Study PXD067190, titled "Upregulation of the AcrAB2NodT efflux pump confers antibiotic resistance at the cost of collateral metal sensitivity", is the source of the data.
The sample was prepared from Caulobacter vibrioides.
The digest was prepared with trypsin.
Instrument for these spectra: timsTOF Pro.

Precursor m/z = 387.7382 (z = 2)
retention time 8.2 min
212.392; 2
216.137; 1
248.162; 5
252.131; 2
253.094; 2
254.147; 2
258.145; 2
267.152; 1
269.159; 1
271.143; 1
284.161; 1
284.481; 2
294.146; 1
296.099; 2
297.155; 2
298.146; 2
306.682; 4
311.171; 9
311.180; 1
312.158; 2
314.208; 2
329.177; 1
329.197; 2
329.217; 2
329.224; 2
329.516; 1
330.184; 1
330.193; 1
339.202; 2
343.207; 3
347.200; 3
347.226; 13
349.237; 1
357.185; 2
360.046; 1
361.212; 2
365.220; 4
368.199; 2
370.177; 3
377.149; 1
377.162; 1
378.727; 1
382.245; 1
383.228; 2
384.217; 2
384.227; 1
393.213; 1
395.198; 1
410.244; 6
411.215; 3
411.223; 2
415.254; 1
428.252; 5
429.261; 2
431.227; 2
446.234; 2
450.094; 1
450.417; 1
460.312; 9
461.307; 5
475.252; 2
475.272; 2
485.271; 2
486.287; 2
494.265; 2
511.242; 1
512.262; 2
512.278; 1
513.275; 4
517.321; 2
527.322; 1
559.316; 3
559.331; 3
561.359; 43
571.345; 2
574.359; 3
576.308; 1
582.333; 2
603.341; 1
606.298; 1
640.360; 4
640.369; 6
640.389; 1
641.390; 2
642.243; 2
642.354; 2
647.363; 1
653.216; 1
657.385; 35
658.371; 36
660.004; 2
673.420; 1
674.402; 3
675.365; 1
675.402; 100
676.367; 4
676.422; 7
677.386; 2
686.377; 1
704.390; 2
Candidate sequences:
1. VNTIVTK (0.99)
Error: -3.7 ppm; Intensity explained: 60%; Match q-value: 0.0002; Organism: Caulobacter vibrioides; Residues whose order the peaks leave open: T6-K7
Assigned peaks:
- 248.16: y2
- 297.16: b3-H2O
- 314.21: int. TIV
- 329.20: y6-H2O++
- 329.22: y3-H2O
- 347.23: y3
- 378.73: precursor-H2O++
- 410.24: b4-H2O
- 411.22: b4-NH3
- 415.25: int. TIVT
- 428.25: b4
- 460.31: y4
- 527.32: b5
- 561.36: y5
- 657.39: y6-H2O
- 658.37: y6-NH3
- 675.40: y6